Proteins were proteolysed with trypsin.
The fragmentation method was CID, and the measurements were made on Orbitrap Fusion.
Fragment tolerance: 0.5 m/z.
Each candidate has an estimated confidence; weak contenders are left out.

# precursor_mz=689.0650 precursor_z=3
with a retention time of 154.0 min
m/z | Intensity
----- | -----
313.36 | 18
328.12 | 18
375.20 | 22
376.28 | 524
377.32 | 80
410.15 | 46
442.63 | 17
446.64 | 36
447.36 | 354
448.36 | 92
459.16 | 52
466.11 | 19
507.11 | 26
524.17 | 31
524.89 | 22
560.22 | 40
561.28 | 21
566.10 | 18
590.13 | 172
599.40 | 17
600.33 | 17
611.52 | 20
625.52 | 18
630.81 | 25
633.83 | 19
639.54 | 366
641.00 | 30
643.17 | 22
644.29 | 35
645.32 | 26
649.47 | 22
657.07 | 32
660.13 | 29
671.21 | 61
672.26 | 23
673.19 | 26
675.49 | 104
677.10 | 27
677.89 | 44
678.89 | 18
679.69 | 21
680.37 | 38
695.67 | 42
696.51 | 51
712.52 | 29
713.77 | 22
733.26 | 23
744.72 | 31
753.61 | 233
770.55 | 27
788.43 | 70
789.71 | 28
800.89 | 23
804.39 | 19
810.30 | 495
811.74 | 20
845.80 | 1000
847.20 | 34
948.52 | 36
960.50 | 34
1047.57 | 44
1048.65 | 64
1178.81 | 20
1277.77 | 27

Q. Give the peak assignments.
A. 376.28 y1, 447.36 y2, 675.49 y4, 788.43 y5, 948.52 b8, 1047.57 b9, 590.13 b10^2, 1277.77 b11, 639.54 b11^2, 753.61 b13^2, 810.30 b14^2, 845.80 b15^2, 770.55 y5-H2O, 377.32 y1 13C

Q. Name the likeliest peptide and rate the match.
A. (+229.16)-AFLGDASGVMVLDLAK(+229.16) [99%]

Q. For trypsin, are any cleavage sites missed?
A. Missed cleavages: none.

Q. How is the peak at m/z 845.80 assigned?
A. Assignment for m/z 845.80: b15^2, i.e. the first 15 residues (AFLGDASGVMVLDLA), charge 2+.

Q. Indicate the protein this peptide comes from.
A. Kinesin-associated protein 3 (PAPYR_283, A0ABQ8UZ41), residues 43 to 58.

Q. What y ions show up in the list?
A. y1, y2, y4 and y5.